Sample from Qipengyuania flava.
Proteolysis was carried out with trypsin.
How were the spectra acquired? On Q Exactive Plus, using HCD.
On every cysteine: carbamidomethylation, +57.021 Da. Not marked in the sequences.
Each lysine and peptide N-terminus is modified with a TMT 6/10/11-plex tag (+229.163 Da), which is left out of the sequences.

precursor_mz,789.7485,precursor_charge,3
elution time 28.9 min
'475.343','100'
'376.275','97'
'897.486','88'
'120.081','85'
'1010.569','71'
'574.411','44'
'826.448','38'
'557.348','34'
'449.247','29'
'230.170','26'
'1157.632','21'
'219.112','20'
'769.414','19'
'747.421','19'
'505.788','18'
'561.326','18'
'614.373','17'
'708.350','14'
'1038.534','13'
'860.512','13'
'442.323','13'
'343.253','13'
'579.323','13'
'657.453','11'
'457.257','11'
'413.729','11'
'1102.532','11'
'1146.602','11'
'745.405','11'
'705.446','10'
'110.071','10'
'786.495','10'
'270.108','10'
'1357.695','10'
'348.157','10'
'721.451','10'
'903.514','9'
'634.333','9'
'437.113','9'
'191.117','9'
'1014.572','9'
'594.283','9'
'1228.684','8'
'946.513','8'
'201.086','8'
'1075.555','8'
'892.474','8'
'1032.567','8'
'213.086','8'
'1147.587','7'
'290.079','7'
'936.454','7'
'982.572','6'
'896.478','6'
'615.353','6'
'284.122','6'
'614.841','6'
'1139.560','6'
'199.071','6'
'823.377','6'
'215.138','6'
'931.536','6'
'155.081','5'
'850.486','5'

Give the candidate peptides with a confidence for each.
1) IVDGPDAIFAECEM(ox)VVK, very strong, 99%

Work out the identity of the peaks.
{"immonium F": 120.08, "int. GP": 155.08, "int. FA-CO": 191.12, "int. AE": 201.09, "int. PD": 213.09, "int. FA": 219.11, "whole tag": 230.17, "int. DGP": 270.11, "int. PDA": 284.12, "int. EC": 290.08, "b1": 343.25, "int. FAE": 348.16, "y1": 376.28, "int. CEM(ox)": 437.11, "b2": 442.32, "y2": 475.34, "b3": 557.35, "y3": 574.41, "b4": 614.37, "y4": 721.45, "y5-CH4SO": 786.50, "b6": 826.45, "y5": 850.49, "b7": 897.49, "a8": 982.57, "b8": 1010.57, "y7": 1139.56, "y8-CH4SO": 1146.60, "b9": 1157.63, "b10": 1228.68}

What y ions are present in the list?
y1, y2, y3, y4, y5 and y7.